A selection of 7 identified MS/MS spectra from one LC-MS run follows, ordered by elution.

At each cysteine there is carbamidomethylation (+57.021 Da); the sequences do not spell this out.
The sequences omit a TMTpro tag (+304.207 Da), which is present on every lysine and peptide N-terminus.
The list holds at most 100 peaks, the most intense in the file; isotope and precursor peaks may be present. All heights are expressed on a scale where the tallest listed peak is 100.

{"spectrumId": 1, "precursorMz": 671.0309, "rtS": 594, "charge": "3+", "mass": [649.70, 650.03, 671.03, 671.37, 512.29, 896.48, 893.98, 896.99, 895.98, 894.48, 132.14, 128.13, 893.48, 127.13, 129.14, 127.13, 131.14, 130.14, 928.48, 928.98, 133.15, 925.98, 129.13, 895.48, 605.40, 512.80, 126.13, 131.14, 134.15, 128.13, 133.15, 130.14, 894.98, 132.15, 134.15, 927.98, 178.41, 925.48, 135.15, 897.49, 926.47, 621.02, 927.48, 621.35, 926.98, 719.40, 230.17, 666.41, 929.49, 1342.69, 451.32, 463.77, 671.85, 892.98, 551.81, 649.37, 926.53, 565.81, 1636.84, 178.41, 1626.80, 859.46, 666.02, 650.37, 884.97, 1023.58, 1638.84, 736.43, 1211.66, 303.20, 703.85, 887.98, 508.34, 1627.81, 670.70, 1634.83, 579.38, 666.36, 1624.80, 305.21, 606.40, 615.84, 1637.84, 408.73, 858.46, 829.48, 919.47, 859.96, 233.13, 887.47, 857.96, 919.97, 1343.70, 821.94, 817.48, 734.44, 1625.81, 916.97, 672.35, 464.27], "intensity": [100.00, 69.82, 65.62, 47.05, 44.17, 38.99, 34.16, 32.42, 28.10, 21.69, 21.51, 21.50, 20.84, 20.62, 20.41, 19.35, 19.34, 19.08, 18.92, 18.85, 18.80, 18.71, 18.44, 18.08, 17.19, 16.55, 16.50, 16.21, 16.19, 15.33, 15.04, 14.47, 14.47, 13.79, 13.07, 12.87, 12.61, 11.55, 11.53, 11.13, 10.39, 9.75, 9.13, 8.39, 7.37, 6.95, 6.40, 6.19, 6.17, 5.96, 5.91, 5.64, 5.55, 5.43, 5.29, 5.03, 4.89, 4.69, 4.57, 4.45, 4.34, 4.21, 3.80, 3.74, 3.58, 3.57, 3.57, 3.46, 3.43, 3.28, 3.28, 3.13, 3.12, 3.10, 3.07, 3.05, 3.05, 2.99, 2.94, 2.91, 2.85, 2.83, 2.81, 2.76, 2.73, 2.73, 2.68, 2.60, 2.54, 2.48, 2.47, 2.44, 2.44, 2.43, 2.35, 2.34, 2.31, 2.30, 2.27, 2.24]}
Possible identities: {"SSTRPPAEM(ox)EPGK": "high"}
Monoisotopic mass: 2010.0701 Da
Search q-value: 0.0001
Organism: Homo sapiens
Stretches of unproven order: S1-R4, P5-E8
Fragment matches:
ion	m/z
tag reporter	126.13
tag reporter	127.13
tag reporter	127.13
tag reporter	128.13
tag reporter	128.13
tag reporter	129.13
tag reporter	129.14
tag reporter	130.14
tag reporter	130.14
tag reporter	131.14
tag reporter	131.14
tag reporter	132.14
tag reporter	132.15
tag reporter	133.15
tag reporter	133.15
tag reporter	134.15
tag reporter	134.15
tag reporter	135.15
y3(2+)	303.20
intact tag	305.21
b5-NH3(2+)	408.73
y1	451.32
y2	508.34
b8(2+)	565.81
y3	605.40
y3 13C	606.40
p-CH4SO(3+)	649.70
p-CH4SO(3+) 13C	650.03
p-CH4SO(3+) 13C2	650.37
p(3+)	671.03
p(3+) 13C	671.37
b10(2+)	703.85
b4-NH3	719.40
y4	734.44
b4	736.43
y5-CH4SO	817.48
y9-CH4SO	1211.66
b10-CH4SO	1342.69
b10-CH4SO 13C	1343.70

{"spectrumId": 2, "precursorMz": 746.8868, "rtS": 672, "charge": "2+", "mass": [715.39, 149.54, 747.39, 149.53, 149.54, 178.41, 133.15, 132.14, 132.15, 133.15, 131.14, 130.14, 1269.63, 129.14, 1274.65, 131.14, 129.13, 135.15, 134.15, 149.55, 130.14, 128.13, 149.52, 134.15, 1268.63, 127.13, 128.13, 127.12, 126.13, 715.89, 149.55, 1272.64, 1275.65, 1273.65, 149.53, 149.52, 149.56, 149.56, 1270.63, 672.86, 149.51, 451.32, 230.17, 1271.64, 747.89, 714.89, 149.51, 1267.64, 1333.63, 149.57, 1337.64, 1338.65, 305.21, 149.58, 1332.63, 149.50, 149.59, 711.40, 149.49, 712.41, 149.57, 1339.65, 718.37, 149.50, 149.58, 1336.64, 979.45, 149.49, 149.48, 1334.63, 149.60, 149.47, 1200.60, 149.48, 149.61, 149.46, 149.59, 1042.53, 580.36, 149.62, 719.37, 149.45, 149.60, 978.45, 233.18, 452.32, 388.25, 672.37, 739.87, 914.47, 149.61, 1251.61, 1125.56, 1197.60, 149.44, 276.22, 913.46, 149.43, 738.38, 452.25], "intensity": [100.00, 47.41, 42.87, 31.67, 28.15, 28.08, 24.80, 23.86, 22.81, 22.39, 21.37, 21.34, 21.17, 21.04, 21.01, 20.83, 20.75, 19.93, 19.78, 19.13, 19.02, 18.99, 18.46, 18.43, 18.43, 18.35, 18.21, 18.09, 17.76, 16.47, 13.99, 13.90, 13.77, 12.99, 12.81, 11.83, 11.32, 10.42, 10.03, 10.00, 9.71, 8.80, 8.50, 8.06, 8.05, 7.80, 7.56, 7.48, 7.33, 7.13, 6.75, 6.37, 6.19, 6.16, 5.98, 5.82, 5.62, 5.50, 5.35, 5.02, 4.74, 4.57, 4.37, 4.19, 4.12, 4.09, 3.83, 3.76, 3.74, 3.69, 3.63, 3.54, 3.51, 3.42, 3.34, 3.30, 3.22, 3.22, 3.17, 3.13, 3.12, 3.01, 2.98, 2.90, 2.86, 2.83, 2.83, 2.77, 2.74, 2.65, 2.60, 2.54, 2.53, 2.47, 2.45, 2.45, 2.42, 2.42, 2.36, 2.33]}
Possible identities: {"M(ox)QSDMEK": "high"}
Monoisotopic mass: 1491.7558 Da
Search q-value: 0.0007
Organism: Homo sapiens
Stretches of unproven order: S3-D4
Fragment matches:
ion	m/z
tag reporter	126.13
tag reporter	127.12
tag reporter	127.13
tag reporter	128.13
tag reporter	128.13
tag reporter	129.13
tag reporter	129.14
tag reporter	130.14
tag reporter	130.14
tag reporter	131.14
tag reporter	131.14
tag reporter	132.14
tag reporter	132.15
tag reporter	133.15
tag reporter	133.15
tag reporter	134.15
tag reporter	134.15
tag reporter	135.15
intact tag	305.21
y1	451.32
b1	452.25
y1 13C	452.32
y2	580.36
y3	711.40
y3 13C	712.41
p-CH4SO(2+)	714.89
b4-CH4SO	718.37
b4-CH4SO 13C	719.37
y5	913.46
y5 13C	914.47
b6-CH4SO	978.45

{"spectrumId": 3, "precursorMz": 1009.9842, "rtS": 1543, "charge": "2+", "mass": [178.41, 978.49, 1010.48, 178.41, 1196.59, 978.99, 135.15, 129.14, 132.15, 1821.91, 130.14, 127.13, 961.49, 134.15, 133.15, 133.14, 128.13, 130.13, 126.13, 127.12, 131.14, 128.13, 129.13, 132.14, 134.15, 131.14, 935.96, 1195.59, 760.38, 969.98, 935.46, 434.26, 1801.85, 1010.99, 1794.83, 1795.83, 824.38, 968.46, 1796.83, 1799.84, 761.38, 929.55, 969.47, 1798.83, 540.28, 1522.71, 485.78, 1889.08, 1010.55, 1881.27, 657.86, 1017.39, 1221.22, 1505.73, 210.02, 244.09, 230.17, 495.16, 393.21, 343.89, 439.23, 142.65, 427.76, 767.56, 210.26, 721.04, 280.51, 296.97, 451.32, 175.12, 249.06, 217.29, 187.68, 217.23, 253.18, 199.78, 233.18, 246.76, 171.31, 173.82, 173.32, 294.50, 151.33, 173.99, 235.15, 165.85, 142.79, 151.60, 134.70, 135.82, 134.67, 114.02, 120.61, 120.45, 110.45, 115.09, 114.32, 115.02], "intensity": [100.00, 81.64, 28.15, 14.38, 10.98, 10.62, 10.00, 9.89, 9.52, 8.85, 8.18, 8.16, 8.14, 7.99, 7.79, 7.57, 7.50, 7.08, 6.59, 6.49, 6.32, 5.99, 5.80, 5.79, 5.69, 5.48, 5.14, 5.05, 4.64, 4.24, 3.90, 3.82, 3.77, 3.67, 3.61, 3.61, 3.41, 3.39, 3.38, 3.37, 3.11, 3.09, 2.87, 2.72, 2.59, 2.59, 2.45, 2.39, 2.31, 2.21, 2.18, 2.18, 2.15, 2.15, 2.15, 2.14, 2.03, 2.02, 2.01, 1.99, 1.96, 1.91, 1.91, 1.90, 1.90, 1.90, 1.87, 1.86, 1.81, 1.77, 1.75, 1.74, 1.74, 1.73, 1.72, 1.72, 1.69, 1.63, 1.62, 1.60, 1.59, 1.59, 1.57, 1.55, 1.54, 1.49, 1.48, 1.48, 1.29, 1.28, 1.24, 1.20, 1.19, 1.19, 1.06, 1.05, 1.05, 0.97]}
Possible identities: {"EM(ox)QDVQGALQCYTR": "high"}
Monoisotopic mass: 2017.9522 Da
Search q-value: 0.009
Organism: Homo sapiens
Stretches of unproven order: M2-D4, V5-Q6, G7-C11, Y12-T13
Fragment matches:
ion	m/z
tag reporter	126.13
tag reporter	127.12
tag reporter	127.13
tag reporter	128.13
tag reporter	128.13
tag reporter	129.13
tag reporter	129.14
tag reporter	130.13
tag reporter	130.14
tag reporter	131.14
tag reporter	131.14
tag reporter	132.14
tag reporter	132.15
tag reporter	133.14
tag reporter	133.15
tag reporter	134.15
tag reporter	134.15
tag reporter	135.15
y1	175.12
b1	434.26
y3	439.23
b4-CH4SO	760.38
b4-CH4SO 13C	761.38
b4	824.38
y8	968.46
y8 13C	969.47
y10	1195.59

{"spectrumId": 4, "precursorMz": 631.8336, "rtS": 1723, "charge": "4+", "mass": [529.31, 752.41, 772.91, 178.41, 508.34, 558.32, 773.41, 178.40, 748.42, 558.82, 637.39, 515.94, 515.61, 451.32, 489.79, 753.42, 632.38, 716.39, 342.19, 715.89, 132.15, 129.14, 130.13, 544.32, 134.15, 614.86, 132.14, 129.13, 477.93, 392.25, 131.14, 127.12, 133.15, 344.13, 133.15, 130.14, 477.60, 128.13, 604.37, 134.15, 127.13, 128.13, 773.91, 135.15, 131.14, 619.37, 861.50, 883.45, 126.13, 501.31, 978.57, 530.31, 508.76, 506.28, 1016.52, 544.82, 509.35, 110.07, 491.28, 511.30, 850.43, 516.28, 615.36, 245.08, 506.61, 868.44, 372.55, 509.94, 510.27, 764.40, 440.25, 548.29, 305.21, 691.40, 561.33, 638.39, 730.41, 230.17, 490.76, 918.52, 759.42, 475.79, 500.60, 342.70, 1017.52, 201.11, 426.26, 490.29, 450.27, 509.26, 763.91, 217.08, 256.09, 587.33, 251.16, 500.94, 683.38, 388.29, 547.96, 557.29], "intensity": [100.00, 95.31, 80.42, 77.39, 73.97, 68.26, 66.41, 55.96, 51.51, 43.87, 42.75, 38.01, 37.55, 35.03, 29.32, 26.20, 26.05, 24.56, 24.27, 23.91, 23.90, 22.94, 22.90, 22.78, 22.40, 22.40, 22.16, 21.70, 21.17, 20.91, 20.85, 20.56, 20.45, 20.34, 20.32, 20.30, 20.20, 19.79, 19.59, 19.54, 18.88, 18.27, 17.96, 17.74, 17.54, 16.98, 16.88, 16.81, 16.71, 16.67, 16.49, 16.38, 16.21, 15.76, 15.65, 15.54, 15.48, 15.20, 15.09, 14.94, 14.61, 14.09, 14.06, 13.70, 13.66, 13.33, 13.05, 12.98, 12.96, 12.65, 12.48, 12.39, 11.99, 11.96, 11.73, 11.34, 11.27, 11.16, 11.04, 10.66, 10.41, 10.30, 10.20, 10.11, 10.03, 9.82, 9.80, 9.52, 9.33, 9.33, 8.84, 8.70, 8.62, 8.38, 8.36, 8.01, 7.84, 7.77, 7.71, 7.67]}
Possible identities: {"SHPGPVVHISDNPMDEGK": "very high"}
Monoisotopic mass: 2523.3037 Da
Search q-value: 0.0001
Organism: Homo sapiens
Stretches of unproven order: P3-G4, P5-V6, S10-D11
Fragment matches:
ion	m/z
imm. H	110.07
tag reporter	126.13
tag reporter	127.12
tag reporter	127.13
tag reporter	128.13
tag reporter	128.13
tag reporter	129.13
tag reporter	129.14
tag reporter	130.13
tag reporter	130.14
tag reporter	131.14
tag reporter	131.14
tag reporter	132.14
tag reporter	132.15
tag reporter	133.15
tag reporter	133.15
tag reporter	134.15
tag reporter	134.15
tag reporter	135.15
internal-DE-CO	217.08
internal-DE	245.08
intact tag	305.21
b4(2+)	342.19
b4(2+) 13C	342.70
internal-PMD	344.13
b8(3+)	372.55
b1	392.25
b6(2+)	440.25
internal-PGPVV	450.27
y1	451.32
b11(3+)	477.60
b11(3+) 13C	477.93
b7(2+)	489.79
b7(2+) 13C	490.29
y6(2+)	490.76
a2	501.31
y2	508.34
y2 13C	509.35
b2-H2O	511.30
b12(3+)	515.61
b12(3+) 13C	515.94
b12(3+) 13C2	516.28
b2	529.31
b2 13C	530.31
b13(3+)	547.96
b13(3+) 13C	548.29
b8(2+)	558.32
b8(2+) 13C	558.82
internal-PGPVVH	587.33
b9(2+)	614.86
b9(2+) 13C	615.36
y3-H2O	619.37
y3	637.39
y3 13C	638.39
b4	683.38
b11(2+)	715.89
b11(2+) 13C	716.39
y4	752.41
y4 13C	753.42
b12-H2O(2+)	763.91
b12-NH3(2+)	764.40
b12(2+)	772.91
b12(2+) 13C	773.41
b12(2+) 13C2	773.91
y5	883.45
b7	978.57

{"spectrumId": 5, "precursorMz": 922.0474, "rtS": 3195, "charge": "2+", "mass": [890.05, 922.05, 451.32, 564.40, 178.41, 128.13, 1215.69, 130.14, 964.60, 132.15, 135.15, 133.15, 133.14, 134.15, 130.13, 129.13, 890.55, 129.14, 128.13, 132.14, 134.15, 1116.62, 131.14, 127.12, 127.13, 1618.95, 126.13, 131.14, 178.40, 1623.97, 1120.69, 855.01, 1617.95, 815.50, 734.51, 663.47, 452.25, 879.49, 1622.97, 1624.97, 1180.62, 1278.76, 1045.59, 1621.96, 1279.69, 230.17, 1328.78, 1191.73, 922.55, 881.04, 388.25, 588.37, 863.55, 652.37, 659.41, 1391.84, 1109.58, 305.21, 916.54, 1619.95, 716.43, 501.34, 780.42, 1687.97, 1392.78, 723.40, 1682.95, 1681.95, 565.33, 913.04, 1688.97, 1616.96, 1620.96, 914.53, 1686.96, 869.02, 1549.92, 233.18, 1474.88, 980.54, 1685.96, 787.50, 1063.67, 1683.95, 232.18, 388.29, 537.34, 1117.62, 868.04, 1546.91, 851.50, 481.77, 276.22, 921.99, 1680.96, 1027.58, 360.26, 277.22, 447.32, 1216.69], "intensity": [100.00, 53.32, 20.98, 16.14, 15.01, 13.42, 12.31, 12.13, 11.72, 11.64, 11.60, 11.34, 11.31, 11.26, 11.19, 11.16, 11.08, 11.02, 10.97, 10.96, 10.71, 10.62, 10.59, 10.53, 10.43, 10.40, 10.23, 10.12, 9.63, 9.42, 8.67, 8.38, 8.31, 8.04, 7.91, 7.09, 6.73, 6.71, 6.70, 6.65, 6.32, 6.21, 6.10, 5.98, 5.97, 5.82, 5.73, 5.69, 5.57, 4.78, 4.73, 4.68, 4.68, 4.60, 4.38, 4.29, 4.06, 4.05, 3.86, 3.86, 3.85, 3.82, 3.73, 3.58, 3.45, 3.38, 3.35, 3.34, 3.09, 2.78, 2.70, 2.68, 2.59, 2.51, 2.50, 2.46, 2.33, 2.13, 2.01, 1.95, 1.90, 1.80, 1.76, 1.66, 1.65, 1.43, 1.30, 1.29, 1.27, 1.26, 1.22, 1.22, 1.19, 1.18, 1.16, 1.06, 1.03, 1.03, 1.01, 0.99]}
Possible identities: {"M(ox)LSAGVTEAVLK": "very high"}
Monoisotopic mass: 1842.0782 Da
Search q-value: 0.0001
Organism: Homo sapiens
Stretches of unproven order: none
Fragment matches:
ion	m/z
tag reporter	126.13
tag reporter	127.12
tag reporter	127.13
tag reporter	128.13
tag reporter	128.13
tag reporter	129.13
tag reporter	129.14
tag reporter	130.13
tag reporter	130.14
tag reporter	131.14
tag reporter	131.14
tag reporter	132.14
tag reporter	132.15
tag reporter	133.14
tag reporter	133.15
tag reporter	134.15
tag reporter	134.15
tag reporter	135.15
intact tag	305.21
y1	451.32
b1	452.25
b2-CH4SO	501.34
a2	537.34
y2	564.40
b2	565.33
b3-CH4SO	588.37
b3	652.37
b4-CH4SO	659.41
y3	663.47
b5-CH4SO	716.43
b4	723.40
y4	734.51
b5	780.42
b6-CH4SO	815.50
a6	851.50
y5	863.55
b6	879.49
p-CH4SO(2+)	890.05
p-CH4SO(2+) 13C	890.55
p-H2O(2+)	913.04
b7-CH4SO	916.54
p(2+)	922.05
p(2+) 13C	922.55
y6	964.60
b7	980.54
b8-CH4SO	1045.59
y7	1063.67
b8	1109.58
b9-CH4SO	1116.62
b9-CH4SO 13C	1117.62
y8	1120.69
b9	1180.62
y9	1191.73
b10-CH4SO	1215.69
b10-CH4SO 13C	1216.69
y10	1278.76
b10	1279.69
b11-CH4SO	1328.78
y11	1391.84
b11	1392.78

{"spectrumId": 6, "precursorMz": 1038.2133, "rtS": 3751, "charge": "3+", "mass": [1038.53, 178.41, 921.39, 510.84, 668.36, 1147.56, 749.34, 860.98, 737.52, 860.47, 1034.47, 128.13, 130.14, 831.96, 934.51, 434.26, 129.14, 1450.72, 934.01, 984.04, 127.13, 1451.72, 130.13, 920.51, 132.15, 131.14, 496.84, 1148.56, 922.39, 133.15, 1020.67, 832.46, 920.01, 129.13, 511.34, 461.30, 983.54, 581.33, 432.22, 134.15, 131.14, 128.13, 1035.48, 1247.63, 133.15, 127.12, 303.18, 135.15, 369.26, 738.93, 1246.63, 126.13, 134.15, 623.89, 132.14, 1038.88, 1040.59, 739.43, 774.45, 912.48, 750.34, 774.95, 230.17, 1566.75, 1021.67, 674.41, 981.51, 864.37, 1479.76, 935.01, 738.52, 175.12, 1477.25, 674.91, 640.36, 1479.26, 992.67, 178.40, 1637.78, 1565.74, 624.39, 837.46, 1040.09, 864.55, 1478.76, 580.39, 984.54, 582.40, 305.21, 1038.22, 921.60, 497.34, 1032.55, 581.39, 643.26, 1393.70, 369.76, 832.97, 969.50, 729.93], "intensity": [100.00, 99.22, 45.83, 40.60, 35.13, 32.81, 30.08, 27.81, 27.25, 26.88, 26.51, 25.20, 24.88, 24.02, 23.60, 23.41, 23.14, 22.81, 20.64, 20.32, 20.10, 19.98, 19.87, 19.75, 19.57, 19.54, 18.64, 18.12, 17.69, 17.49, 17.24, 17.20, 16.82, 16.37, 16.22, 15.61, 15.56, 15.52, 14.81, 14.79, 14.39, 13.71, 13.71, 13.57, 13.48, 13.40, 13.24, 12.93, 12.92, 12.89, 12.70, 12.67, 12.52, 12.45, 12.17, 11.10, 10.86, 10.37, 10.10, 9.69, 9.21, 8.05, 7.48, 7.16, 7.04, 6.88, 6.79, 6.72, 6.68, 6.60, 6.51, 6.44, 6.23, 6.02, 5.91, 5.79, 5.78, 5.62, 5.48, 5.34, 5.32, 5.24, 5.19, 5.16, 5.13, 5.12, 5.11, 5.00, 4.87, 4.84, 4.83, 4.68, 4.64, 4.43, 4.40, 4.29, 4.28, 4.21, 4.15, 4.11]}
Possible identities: {"KPSVPETEADGFVLLGDTTDEQR": "very high"}
Monoisotopic mass: 3111.6221 Da
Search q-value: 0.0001
Organism: Homo sapiens
Stretches of unproven order: P2-S3, P5-E6, T18-D20
Fragment matches:
ion	m/z
tag reporter	126.13
tag reporter	127.12
tag reporter	127.13
tag reporter	128.13
tag reporter	128.13
tag reporter	129.13
tag reporter	129.14
tag reporter	130.13
tag reporter	130.14
tag reporter	131.14
tag reporter	131.14
tag reporter	132.14
tag reporter	132.15
tag reporter	133.15
tag reporter	133.15
tag reporter	134.15
tag reporter	134.15
tag reporter	135.15
y1	175.12
y2	303.18
intact tag	305.21
b1(2+)	369.26
b1(2+) 13C	369.76
y3	432.22
b3(2+)	461.30
b4(2+)	510.84
b4(2+) 13C	511.34
b6(2+)	623.89
b6(2+) 13C	624.39
internal-PETEAD	643.26
b7(2+)	674.41
b7(2+) 13C	674.91
b8-H2O(2+)	729.93
b1	737.52
b1 13C	738.52
b8(2+)	738.93
b8(2+) 13C	739.43
y6	749.34
y6 13C	750.34
b9(2+)	774.45
b9(2+) 13C	774.95
b10(2+)	831.96
b10(2+) 13C	832.46
b10(2+) 13C2	832.97
b11(2+)	860.47
b11(2+) 13C	860.98
y7	864.37
y8	921.39
b3	921.60
y8 13C	922.39
b12(2+)	934.01
b12(2+) 13C	934.51
b12(2+) 13C2	935.01
b13(2+)	983.54
b13(2+) 13C	984.04
b13(2+) 13C2	984.54
a4	992.67
b4	1020.67
b4 13C	1021.67
p-NH3(3+)	1032.55
y9	1034.47
y9 13C	1035.48
p(3+)	1038.22
b14(2+)	1040.09
b14(2+) 13C	1040.59
y10	1147.56
y10 13C	1148.56
y11	1246.63
y11 13C	1247.63
y12	1393.70
y13	1450.72
y13 13C	1451.72
y14	1565.74
y14 13C	1566.75

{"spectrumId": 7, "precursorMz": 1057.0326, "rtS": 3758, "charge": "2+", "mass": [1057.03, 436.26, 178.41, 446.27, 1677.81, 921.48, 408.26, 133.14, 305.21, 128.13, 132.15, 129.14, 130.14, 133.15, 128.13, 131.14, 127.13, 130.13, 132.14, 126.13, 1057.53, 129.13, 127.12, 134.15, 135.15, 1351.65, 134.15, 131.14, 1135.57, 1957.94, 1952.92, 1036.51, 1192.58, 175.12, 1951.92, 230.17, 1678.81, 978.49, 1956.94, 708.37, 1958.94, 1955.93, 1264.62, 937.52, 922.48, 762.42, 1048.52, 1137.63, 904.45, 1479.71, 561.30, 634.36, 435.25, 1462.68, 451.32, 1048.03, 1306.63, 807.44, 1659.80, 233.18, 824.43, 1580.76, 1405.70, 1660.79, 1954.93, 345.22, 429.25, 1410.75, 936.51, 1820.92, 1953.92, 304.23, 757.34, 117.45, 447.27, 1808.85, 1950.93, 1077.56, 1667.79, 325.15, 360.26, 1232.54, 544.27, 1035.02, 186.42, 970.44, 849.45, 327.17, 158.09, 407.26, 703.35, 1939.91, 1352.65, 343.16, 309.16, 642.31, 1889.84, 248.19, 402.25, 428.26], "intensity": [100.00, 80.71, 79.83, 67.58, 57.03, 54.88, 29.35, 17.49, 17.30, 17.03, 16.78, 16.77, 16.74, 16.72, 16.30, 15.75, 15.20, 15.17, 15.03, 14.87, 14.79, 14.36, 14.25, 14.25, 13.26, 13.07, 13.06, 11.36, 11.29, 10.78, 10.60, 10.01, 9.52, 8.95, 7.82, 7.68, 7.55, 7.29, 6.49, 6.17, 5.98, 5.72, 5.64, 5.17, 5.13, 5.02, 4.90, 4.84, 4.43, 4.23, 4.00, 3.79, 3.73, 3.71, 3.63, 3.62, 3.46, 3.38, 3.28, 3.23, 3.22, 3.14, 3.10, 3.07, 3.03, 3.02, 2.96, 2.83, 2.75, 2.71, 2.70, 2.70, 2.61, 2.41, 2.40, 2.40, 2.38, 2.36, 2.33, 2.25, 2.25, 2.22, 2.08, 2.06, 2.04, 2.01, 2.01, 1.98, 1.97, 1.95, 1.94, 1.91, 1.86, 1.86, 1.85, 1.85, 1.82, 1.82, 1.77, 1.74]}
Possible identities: {"MPTQSEVDNVFDTGLR": "very high"}
Monoisotopic mass: 2112.0482 Da
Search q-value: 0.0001
Organism: Homo sapiens
Stretches of unproven order: G14-L15
Fragment matches:
ion	m/z
tag reporter	126.13
tag reporter	127.12
tag reporter	127.13
tag reporter	128.13
tag reporter	128.13
tag reporter	129.13
tag reporter	129.14
tag reporter	130.13
tag reporter	130.14
tag reporter	131.14
tag reporter	131.14
tag reporter	132.14
tag reporter	132.15
tag reporter	133.14
tag reporter	133.15
tag reporter	134.15
tag reporter	134.15
tag reporter	135.15
y1-NH3	158.09
y1	175.12
intact tag	305.21
internal-PTQ-H2O	309.16
internal-PTQ	327.17
y3	345.22
a1	408.26
y4-H2O	428.26
y4-NH3	429.25
b1	436.26
y4	446.27
y4 13C	447.27
y5-NH3	544.27
y5	561.30
b3	634.36
internal-PTQSEV	642.31
y6	708.37
b4	762.42
y7	807.44
b5	849.45
y8-NH3	904.45
y8	921.48
y8 13C	922.48
b6	978.49
y9	1036.51
p-H2O(2+)	1048.03
p-H2O(2+) 13C	1048.52
p(2+)	1057.03
p(2+) 13C	1057.53
b7	1077.56
y10	1135.57
b8	1192.58
y11	1264.62
b9	1306.63
y12	1351.65
y12 13C	1352.65
b10	1405.70
y13-NH3	1462.68
y13	1479.71
y14	1580.76
y15-H2O	1659.80
y15-NH3	1660.79
b12	1667.79
y15	1677.81
y15 13C	1678.81

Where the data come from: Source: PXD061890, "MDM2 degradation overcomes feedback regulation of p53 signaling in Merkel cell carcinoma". Derived from Homo sapiens. The protein sample was treated with trypsin for digestion. Run on Orbitrap Fusion Lumos, fragmented with HCD.